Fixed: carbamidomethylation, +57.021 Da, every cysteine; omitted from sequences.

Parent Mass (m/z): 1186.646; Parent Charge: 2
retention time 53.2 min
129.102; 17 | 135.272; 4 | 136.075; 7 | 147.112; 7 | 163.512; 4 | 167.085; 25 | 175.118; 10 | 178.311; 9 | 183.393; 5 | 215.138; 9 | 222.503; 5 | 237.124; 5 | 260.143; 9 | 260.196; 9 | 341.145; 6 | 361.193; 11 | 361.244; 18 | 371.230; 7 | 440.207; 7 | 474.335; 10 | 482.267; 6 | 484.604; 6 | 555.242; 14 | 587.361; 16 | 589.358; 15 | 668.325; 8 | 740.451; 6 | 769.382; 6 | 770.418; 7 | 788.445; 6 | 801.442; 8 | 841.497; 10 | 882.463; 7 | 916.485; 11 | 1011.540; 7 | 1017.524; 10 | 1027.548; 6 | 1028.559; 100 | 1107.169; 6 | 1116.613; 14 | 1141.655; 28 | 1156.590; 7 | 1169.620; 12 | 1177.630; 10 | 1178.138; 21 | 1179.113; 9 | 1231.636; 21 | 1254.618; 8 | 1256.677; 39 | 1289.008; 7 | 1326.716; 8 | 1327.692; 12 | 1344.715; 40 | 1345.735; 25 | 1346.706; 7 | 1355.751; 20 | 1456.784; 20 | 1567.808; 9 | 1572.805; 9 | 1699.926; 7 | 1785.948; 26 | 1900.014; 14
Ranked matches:
  MKTILSNQTVDIPENVDITLK [0.90]
Elemental formula: C103H178N26O35S | Calculated mass: 2371.2669 Da | Matched intensity: 69% | Bonds covered: 14 of 20 | Organism: Homo sapiens | Measured neutral mass: 2371.277 Da | Stretches of unproven order: M1-K2, S6-N7, P13-V16
Assigned peaks:
y1-H2O	129.102
y1	147.112
TI internal	215.138
b2	260.143
y2	260.196
PEN internal	341.145
b3	361.193
y3	361.244
y4	474.335
PENVD internal	555.242
b5	587.361
y5	589.358
PENVDI internal	668.325
b7-H2O	770.418
b7	788.445
b8	916.485
y9-NH3	1011.540
b9	1017.524
y9	1028.559
b10	1116.613
y10	1141.655
prec-H2O++	1177.630
prec-NH3++	1178.138
b11	1231.636
y11	1256.677
b12-H2O	1326.716
b12-NH3	1327.692
b12	1344.715
y12	1355.751
y13	1456.784
y14-NH3	1567.808
y16	1785.948

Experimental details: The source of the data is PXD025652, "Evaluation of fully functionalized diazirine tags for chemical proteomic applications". This sample is of Homo sapiens origin. The digesting enzyme was trypsin. For these measurements the instrument was Orbitrap Fusion Lumos and fragmentation was done by HCD.